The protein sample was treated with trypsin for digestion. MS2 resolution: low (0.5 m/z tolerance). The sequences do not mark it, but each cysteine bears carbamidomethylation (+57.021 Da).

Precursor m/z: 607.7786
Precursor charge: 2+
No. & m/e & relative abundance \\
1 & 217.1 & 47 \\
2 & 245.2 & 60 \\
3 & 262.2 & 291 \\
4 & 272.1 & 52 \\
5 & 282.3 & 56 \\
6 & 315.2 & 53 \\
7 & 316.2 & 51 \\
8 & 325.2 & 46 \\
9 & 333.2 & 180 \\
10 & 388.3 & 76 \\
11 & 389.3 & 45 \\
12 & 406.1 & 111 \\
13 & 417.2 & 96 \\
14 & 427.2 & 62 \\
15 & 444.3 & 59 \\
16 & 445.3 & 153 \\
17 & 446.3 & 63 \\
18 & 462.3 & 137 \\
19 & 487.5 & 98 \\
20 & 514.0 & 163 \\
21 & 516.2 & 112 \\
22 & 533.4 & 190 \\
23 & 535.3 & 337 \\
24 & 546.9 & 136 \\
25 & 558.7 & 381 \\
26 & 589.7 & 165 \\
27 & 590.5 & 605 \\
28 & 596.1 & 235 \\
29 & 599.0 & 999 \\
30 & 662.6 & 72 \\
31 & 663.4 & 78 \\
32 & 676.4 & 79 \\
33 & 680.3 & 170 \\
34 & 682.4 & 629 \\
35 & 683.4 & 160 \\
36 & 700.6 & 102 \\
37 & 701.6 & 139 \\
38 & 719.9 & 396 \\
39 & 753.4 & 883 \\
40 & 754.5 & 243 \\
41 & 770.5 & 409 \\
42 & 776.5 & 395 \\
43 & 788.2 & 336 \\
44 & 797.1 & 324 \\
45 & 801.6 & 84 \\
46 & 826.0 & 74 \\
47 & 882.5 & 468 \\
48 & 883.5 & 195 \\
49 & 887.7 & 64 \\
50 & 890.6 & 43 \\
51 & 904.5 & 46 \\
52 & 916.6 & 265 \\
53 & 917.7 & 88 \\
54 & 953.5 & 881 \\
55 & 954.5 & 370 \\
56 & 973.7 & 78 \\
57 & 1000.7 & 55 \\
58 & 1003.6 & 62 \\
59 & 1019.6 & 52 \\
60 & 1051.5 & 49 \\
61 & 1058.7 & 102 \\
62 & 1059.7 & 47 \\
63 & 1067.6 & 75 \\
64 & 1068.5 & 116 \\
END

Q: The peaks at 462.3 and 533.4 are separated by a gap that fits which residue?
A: The spacing comes out at 71.1. That corresponds to alanine (A), residue mass 71.0.

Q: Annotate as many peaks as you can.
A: y4 (535.3) | y5 (682.4) | y6 (753.4) | y7 (882.5) | y8 (953.5) | y9 (1067.6) | b2 (262.2) | b3 (333.2) | b4 (462.3) | b5 (533.4) | b6 (680.3) | b9 (1068.5) | y3-H2O (388.3) | b2-NH3 (245.2) | b3-H2O (315.2) | b4-H2O (444.3) | b4-NH3 (445.3) | b5-NH3 (516.2) | b6-NH3 (663.4) | b9-NH3 (1051.5) | p-H2O 2+ (599.0) | b4-NH3 M+1 (446.3) | y5 M+1 (683.4) | y6 M+1 (754.5) | y7 M+1 (883.5) | y8 M+1 (954.5)

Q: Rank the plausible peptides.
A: FNAEAFEQMK
ID confidence: 0.99

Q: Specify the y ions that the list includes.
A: y4, y5, y6, y7, y8 and y9.

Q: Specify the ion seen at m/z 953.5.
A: The annotation at m/z 953.5 is y8, which stands for the last 8 residues (AEAFEQMK), charge 1+.

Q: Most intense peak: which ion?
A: That peak, m/z 599.0, is p-H2O 2+: the whole peptide after loss of water.

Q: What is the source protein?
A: D-isomer specific 2-hydroxyacid dehydrogenase (NWMN_0801, A0A0H3KBQ5), residues 218 to 227.